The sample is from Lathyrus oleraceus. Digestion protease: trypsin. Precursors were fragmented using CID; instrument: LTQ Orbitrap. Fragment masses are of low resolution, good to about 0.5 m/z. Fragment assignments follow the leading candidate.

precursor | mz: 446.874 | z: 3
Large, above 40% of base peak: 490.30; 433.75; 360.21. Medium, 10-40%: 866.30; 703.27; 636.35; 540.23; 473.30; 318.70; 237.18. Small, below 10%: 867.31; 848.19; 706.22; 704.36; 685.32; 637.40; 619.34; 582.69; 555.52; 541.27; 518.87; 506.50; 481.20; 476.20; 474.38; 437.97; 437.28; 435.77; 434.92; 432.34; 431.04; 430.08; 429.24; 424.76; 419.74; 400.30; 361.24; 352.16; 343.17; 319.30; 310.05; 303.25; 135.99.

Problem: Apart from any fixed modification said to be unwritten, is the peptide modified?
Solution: No.

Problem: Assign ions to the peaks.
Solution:
b8++	490.30
y3	360.21
b7++	433.75
b7	866.30
y4	473.30
b6	703.27
y5++	318.70
y4++	237.18
b5	540.23
y5	636.35
b7 iso1	867.31
b9++	518.87
Y immonium	135.99
y3 iso1	361.24
b6 iso1	704.36
y2	303.25
y4 iso1	474.38
b6++	352.16
y6++	400.30
b8-H2O++	481.20
y5 iso1	637.40
b5 iso1	541.27

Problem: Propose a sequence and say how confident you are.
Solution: HASDEYYLGQR
Reliability: firm, 99%